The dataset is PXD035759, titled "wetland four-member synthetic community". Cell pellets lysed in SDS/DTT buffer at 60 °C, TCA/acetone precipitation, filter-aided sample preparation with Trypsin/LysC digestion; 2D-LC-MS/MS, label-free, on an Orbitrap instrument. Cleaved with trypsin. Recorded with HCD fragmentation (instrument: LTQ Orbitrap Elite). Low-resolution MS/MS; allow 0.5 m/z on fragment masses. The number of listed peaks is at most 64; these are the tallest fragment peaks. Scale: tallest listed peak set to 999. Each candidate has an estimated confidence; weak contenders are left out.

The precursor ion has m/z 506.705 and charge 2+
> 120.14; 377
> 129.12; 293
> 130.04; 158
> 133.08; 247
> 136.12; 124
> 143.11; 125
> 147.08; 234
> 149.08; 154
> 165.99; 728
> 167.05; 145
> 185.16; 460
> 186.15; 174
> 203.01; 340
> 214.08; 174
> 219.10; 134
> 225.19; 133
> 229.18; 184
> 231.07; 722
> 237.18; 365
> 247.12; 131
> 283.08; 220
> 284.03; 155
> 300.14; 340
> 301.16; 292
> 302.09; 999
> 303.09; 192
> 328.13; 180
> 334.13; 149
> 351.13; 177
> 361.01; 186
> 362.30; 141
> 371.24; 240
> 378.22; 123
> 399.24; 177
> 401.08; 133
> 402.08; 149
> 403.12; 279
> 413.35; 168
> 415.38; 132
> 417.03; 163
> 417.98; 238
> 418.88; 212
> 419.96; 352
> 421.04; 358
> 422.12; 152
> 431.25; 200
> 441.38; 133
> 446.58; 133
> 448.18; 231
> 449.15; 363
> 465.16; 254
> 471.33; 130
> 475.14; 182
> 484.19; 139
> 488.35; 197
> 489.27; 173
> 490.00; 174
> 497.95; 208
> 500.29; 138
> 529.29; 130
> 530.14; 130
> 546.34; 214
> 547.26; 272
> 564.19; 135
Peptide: DDAFVNNAM(ox) - near certain, 99%
Modified residues: oxidation on M9
Monoisotopic mass: 1011.3968 Da
Backbone bonds with an ion: 7 of 8
From protein: SLH domain-containing protein (Ccel_3398, B8I1Q1)
Organism: Ruminiclostridium cellulolyticum
Measured neutral mass: 1011.395 Da
Specificity: one end was not made by the enzyme
Peak assignments:
> 120.14; 377 imm(F)
> 129.12; 293 unassigned
> 130.04; 158 unassigned
> 133.08; 247 unassigned
> 136.12; 124 unassigned
> 143.11; 125 unassigned
> 147.08; 234 unassigned
> 149.08; 154 unassigned
> 165.99; 728 y1
> 167.05; 145 unassigned
> 185.16; 460 unassigned
> 186.15; 174 unassigned
> 203.01; 340 a2
> 214.08; 174 unassigned
> 219.10; 134 y2-H2O
> 225.19; 133 unassigned
> 229.18; 184 unassigned
> 231.07; 722 b2
> 237.18; 365 y2
> 247.12; 131 unassigned
> 283.08; 220 unassigned
> 284.03; 155 unassigned
> 300.14; 340 unassigned
> 301.16; 292 unassigned
> 302.09; 999 b3
> 303.09; 192 unassigned
> 328.13; 180 unassigned
> 334.13; 149 y3-NH3
> 351.13; 177 y3
> 361.01; 186 unassigned
> 362.30; 141 unassigned
> 371.24; 240 unassigned
> 378.22; 123 unassigned
> 399.24; 177 unassigned
> 401.08; 133 unassigned
> 402.08; 149 unassigned
> 403.12; 279 unassigned
> 413.35; 168 unassigned
> 415.38; 132 unassigned
> 417.03; 163 unassigned
> 417.98; 238 unassigned
> 418.88; 212 unassigned
> 419.96; 352 unassigned
> 421.04; 358 unassigned
> 422.12; 152 unassigned
> 431.25; 200 unassigned
> 441.38; 133 unassigned
> 446.58; 133 unassigned
> 448.18; 231 y4-NH3
> 449.15; 363 b4
> 465.16; 254 y4
> 471.33; 130 unassigned
> 475.14; 182 unassigned
> 484.19; 139 unassigned
> 488.35; 197 unassigned
> 489.27; 173 unassigned
> 490.00; 174 unassigned
> 497.95; 208 precursor-H2O^2+
> 500.29; 138 unassigned
> 529.29; 130 unassigned
> 530.14; 130 unassigned
> 546.34; 214 unassigned
> 547.26; 272 unassigned
> 564.19; 135 y5